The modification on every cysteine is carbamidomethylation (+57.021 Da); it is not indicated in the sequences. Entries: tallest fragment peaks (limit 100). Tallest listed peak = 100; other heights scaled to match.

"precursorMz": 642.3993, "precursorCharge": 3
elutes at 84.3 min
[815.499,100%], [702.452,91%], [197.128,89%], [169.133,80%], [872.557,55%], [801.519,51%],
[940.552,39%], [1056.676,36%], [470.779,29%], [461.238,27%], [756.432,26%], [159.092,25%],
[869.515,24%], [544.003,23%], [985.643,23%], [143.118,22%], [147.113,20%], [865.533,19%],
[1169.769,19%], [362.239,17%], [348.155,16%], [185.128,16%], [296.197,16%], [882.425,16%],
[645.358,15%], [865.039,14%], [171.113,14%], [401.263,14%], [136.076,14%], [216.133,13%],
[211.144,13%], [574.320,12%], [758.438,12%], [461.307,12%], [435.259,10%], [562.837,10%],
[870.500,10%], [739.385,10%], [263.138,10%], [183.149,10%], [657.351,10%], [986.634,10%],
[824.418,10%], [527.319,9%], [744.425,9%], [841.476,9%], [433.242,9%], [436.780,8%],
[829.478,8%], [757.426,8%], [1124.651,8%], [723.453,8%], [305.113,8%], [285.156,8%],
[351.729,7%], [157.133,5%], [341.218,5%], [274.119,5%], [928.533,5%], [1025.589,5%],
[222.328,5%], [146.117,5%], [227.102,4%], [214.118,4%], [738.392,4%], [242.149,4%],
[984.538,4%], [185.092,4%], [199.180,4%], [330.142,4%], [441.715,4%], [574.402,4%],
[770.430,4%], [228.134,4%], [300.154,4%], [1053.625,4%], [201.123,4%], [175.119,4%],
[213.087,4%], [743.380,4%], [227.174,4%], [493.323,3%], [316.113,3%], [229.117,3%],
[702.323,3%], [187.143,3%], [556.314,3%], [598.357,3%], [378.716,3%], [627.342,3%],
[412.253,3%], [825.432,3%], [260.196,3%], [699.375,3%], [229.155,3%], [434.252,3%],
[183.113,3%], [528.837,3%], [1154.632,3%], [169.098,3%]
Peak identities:
136.076 → imm Y
143.118 → int. AV-CO
147.113 → y1
157.133 → int. IA-CO
169.133 → a2
171.113 → int. AV
185.092 → int. PS
185.128 → int. IA
197.128 → b2
199.180 → int. LI-CO
216.133 → int. SK
227.174 → int. LI
228.134 → int. AVG
242.149 → int. GAL
296.197 → b3
341.218 → int. LAVG
348.155 → int. PSY
351.729 → y7++
362.239 → y3
401.263 → y8++
436.780 → y9++
461.238 → int. PSYL
461.307 → y4
493.323 → y10++
528.837 → y11++
544.003 → y16+++
574.320 → int. PSYLI
645.358 → int. PSYLIA
702.452 → y7
723.453 → y14++
756.432 → b7
801.519 → y8
815.499 → y16++
865.039 → y17++
865.533 → y17++ iso1
869.515 → b8
872.557 → y9
940.552 → b9
985.643 → y10
1053.625 → b10
1056.676 → y11
1169.769 → y12
Top hit: VPVPSYLIALAVGALVSKK
Certainty: 98%
Modified residues: none | Theoretical neutral mass: 1924.1761 Da | Matched intensity: 72% | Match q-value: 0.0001 | Protein's organism: Psylliodes chrysocephalus | Neutral mass: 1924.176 Da | Stretches of unproven order: V1-P2, P4-S5, Y6-L7, G13-L15, S17-K18

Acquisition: organism=Psylliodes chrysocephalus. Recorded for this sample: material: whole body, adult females (pool of 4). Digested with trypsin. Fragmentation was carried out by HCD, with Q Exactive as the instrument.